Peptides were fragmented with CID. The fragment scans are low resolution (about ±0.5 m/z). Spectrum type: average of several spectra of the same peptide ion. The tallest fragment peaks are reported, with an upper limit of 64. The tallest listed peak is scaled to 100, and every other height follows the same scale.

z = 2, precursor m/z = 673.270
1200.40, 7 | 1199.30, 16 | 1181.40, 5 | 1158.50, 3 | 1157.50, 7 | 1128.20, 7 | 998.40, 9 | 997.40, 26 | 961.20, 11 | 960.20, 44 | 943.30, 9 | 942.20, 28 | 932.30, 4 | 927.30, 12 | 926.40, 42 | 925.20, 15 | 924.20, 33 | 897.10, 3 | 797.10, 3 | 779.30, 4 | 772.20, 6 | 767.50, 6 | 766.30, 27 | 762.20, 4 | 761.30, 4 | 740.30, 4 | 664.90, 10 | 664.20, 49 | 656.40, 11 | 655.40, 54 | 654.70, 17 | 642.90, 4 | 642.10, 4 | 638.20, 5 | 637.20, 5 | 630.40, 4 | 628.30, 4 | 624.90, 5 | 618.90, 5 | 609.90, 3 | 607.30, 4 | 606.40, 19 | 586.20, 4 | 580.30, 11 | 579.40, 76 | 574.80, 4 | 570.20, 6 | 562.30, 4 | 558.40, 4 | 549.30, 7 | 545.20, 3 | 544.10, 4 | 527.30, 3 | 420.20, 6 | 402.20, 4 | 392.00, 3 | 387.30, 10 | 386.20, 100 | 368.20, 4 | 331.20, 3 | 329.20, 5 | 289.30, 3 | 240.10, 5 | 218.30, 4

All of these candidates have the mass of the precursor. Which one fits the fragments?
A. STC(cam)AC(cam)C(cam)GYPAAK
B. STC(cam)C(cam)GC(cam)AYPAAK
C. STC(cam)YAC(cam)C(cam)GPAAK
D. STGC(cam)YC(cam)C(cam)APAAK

Candidate A. How many b and y ions match? 17 for A, 11 for B, 9 for C and 8 for D.

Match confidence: 99%
Marked peaks: y2 = 218.30, y3 = 289.30, b3-H2O = 331.20, y4-H2O = 368.20, y4 = 386.20, y4 iso1 = 387.30, a4 = 392.00, b4-H2O = 402.20, b4 = 420.20, y5 = 549.30, b5-H2O = 562.30, y10++ = 579.40, y6 = 606.40, y6 iso1 = 607.30, prec-H2O++ = 664.20, b6 = 740.30, y7 = 766.30, b7-H2O = 779.30, b7 = 797.10, y8 = 926.40, y8 iso1 = 927.30, a8 = 932.30, b8-H2O = 942.20, b8-H2O iso1 = 943.30, b8 = 960.20, b8 iso1 = 961.20, y9 = 997.40, y9 iso1 = 998.40, b10 = 1128.20, y10 = 1157.50, y10 iso1 = 1158.50, b11-H2O = 1181.40, b11 = 1199.30, b11 iso1 = 1200.40